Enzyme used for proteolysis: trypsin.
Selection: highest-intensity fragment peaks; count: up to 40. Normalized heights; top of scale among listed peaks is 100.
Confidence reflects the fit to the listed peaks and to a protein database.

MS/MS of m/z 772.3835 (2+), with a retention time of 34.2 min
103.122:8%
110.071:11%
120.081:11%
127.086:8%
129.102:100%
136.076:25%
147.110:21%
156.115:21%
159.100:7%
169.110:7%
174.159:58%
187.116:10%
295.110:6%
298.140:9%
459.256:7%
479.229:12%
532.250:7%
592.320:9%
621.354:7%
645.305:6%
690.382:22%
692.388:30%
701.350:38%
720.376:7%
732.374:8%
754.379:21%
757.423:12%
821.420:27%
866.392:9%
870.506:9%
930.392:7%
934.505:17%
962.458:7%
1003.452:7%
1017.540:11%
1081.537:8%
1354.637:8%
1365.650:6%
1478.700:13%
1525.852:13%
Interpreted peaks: {"479.229": "y(4)", "592.320": "y(5)", "720.376": "y(6)", "821.420": "y(7)", "934.505": "y(8)", "1081.537": "y(9)", "129.102": "y(1)-H2O", "757.423": "y(7)-CH4SO", "870.506": "y(8)-CH4SO", "1017.540": "y(9)-CH4SO", "298.140": "b(3)-H2O", "120.081": "imm(F)"}
Suggested sequence: VSEFM(ox)ITQLGM(ox)QK
Reliability: 0.90
Monoisotopic mass: 1542.7422 Da; Mass error: +6.6 ppm; Measured neutral mass: 1542.752 Da